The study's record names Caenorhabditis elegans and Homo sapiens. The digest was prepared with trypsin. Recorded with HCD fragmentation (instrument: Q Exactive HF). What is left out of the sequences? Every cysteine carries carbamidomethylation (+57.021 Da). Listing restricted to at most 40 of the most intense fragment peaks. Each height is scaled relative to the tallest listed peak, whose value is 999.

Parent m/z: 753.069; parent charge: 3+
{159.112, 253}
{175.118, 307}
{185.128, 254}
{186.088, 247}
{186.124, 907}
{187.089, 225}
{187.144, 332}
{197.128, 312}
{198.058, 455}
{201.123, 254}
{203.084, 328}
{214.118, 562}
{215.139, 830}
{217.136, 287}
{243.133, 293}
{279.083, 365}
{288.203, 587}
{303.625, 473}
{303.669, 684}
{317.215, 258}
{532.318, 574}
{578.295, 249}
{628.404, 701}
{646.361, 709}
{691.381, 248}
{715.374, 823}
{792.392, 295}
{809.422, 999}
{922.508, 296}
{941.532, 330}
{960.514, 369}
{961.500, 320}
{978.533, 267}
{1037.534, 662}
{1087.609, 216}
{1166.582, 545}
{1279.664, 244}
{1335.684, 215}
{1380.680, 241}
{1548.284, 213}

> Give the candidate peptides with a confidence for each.
NVVHQLSVTLEDLYNGATRK (prob. 99%)

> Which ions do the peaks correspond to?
[(186.124, "a2"), (187.144, "internal-TL-CO"), (197.128, "internal-TL-H2O"), (201.123, "internal-LS"), (214.118, "b2"), (215.139, "internal-TL"), (243.133, "internal-LE"), (532.318, "y5"), (646.361, "y6"), (691.381, "b6"), (792.392, "y7-NH3"), (809.422, "y7"), (922.508, "y8"), (960.514, "b9-H2O"), (961.500, "b9-NH3"), (978.533, "b9"), (1037.534, "y9"), (1166.582, "y10"), (1279.664, "y11"), (1335.684, "b12")]

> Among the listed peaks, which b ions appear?
b2, b6, b9 and b12.